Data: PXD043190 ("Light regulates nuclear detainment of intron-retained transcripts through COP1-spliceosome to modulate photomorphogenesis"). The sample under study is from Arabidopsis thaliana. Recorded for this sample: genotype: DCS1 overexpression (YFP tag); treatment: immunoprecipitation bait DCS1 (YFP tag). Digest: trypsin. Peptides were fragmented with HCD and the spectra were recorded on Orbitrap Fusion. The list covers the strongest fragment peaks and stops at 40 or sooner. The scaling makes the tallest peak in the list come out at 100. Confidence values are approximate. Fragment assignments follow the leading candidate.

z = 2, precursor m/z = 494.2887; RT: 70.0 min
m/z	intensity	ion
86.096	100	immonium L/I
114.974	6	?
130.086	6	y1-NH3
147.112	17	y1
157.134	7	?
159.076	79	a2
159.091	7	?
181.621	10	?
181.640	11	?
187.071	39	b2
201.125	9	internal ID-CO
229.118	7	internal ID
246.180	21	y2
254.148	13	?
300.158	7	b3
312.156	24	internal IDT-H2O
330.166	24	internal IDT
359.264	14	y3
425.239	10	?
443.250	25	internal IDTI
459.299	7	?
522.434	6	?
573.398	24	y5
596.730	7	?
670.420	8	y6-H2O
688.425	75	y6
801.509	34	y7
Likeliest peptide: DAIDTIIVK
Posterior probability: 99%
Other candidates: none
PTMs: none | Calculated monoisotopic mass: 986.5648 Da | Precursor mass error: -2.0 ppm | Intensity explained: 86% | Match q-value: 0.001 | Measured neutral mass: 986.563 Da | Order not shown by the fragments: D1-A2, T5-I6